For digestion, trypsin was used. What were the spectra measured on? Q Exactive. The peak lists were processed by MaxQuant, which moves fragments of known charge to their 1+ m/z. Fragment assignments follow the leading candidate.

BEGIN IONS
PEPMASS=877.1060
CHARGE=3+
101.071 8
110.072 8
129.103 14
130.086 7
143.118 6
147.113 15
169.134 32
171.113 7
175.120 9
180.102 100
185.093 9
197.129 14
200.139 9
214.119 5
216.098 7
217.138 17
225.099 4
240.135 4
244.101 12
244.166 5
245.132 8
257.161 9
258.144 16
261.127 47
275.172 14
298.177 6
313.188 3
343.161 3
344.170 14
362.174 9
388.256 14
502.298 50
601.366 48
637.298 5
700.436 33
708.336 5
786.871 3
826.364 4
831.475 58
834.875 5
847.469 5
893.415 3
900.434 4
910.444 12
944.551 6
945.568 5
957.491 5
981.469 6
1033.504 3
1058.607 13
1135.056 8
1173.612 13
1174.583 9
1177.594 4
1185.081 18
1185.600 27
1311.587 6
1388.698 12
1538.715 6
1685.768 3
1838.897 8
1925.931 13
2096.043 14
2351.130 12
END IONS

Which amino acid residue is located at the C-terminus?
It is lysine (K).

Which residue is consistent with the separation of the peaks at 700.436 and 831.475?
For a gap of 131.039, the match is methionine (M), with residue mass 131.040.

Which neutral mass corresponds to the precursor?
2628.296 Da, the result of (m/z minus 1.00728) times 3.

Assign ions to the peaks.
147.113 (y1 +K); 275.172 (y2 +Q); 388.256 (y3 +L); 502.298 (y4 +N); 601.366 (y5 +V); 700.436 (y6 +V); 831.475 (y7 +M); 944.551 (y8 +I); 1058.607 (y9 +N); 245.132 (b2 +LM); 1685.768 (b16); 129.103 (y1-H2O); 130.086 (y1-NH3); 257.161 (y2-H2O); 258.144 (y2-NH3); 834.875 (b16-NH3++); 217.138 (a2); 143.118 (internal-AV-CO); 171.113 (internal-AV); 214.119 (internal-VN); 216.098 (internal-QS); 225.099 (internal-SH); 313.188 (internal-VVN); 343.161 (internal-DNI); 101.071 (imm Q); 110.072 (imm H)

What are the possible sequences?
LMTTAAVSHNQSSQDNIMVVNLQK
How sure: almost certain
Runners-up: -